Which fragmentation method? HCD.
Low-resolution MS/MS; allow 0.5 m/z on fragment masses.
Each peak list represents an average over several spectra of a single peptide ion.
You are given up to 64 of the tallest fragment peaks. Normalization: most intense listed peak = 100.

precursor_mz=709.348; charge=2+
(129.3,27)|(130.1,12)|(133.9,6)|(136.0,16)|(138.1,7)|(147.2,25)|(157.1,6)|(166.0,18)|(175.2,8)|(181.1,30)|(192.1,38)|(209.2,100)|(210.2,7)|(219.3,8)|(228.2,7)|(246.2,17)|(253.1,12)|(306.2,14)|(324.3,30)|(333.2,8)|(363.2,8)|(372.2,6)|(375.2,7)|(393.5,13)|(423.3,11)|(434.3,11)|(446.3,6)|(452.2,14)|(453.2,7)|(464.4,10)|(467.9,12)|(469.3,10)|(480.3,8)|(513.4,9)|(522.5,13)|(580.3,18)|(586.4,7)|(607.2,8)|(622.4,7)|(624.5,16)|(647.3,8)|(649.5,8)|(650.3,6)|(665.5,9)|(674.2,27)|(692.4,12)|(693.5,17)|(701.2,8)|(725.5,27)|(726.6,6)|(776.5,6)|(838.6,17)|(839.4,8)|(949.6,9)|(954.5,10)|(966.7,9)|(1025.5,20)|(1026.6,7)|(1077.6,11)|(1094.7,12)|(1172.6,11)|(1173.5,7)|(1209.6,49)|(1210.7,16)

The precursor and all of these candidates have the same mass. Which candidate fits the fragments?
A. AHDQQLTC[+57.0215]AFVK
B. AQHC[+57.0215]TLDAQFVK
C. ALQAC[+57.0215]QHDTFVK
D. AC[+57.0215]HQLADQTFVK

Option A, AHDQQLTC[+57.0215]AFVK. Counting the matched b and y ions gives 22 for A, 8 for B, 8 for C and 9 for D.

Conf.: 0.99
Fragment annotation:
147.2 y1
181.1 a2
209.2 b2
228.2 y2-H2O
246.2 y2
306.2 b3-H2O
324.3 b3
363.2 y6++
375.2 y3-H2O
393.5 y3
434.3 b4-H2O
446.3 y4-H2O
452.2 b4
464.4 y4
513.4 b9++
580.3 b5
624.5 y5
674.2 y11++
693.5 b6
725.5 y6
726.6 y6 isotope
776.5 b7-H2O
838.6 y7
839.4 y7 isotope
949.6 y8-NH3
954.5 b8
966.7 y8
1025.5 b9
1026.6 b9 isotope
1094.7 y9
1172.6 b10
1173.5 b10 isotope
1209.6 y10
1210.7 y10 isotope